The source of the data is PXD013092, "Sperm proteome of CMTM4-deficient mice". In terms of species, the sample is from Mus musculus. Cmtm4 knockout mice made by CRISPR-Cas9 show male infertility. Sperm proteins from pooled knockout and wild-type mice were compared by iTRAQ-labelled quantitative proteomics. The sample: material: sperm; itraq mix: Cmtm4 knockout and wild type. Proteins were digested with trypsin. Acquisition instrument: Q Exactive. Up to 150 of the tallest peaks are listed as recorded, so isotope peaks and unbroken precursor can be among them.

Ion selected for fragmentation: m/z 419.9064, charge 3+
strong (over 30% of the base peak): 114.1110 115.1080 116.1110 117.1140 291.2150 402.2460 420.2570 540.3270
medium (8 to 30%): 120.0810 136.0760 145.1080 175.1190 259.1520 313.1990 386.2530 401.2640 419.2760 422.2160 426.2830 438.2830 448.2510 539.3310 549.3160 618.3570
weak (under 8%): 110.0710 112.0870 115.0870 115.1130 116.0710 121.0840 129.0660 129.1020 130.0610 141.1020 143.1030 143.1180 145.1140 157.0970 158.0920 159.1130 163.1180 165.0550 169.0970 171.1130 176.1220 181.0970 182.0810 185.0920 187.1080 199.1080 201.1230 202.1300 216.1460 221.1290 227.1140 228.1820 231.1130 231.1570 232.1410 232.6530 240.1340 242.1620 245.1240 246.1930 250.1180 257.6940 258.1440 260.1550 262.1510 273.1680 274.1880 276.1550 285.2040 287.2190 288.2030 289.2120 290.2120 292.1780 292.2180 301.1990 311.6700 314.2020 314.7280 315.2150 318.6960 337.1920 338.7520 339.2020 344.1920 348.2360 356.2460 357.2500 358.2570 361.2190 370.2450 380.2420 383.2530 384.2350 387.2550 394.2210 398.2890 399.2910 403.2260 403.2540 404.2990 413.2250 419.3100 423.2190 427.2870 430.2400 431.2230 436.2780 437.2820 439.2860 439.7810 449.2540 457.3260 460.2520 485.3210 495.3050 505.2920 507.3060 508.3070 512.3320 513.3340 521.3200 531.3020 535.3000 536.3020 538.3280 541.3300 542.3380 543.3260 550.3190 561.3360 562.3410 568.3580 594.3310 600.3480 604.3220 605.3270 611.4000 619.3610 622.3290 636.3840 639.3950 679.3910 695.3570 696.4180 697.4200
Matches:
1. [iTRAQ4plex]-NYLSPTFK[iTRAQ4plex]	very strong
Precursor mass error: -2.8 ppm; Share of listed intensity explained: 40%; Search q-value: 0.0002; Observed mass: 1256.697 Da
Peak assignments: 114.1110 [tag reporter]; 115.1080 [tag reporter]; 115.1130 [tag reporter]; 116.1110 [tag reporter]; 117.1140 [tag reporter]; 120.0810 [immonium F]; 121.0840 [immonium F 13C]; 136.0760 [immonium Y]; 145.1080 [tag ion]; 231.1570 [a1]; 259.1520 [b1]; 260.1550 [b1 13C]; 274.1880 [y1-NH3]; 291.2150 [y1]; 292.2180 [y1 13C]; 318.6960 [y4^2+]; 394.2210 [a2]; 422.2160 [b2]; 423.2190 [b2 13C]; 438.2830 [y2]; 439.2860 [y2 13C]; 507.3060 [a3]; 508.3070 [a3 13C]; 521.3200 [y3-H2O]; 535.3000 [b3]; 536.3020 [b3 13C]; 539.3310 [y3]; 604.3220 [b4-H2O]; 605.3270 [b4-H2O 13C]; 622.3290 [b4]; 636.3840 [y4]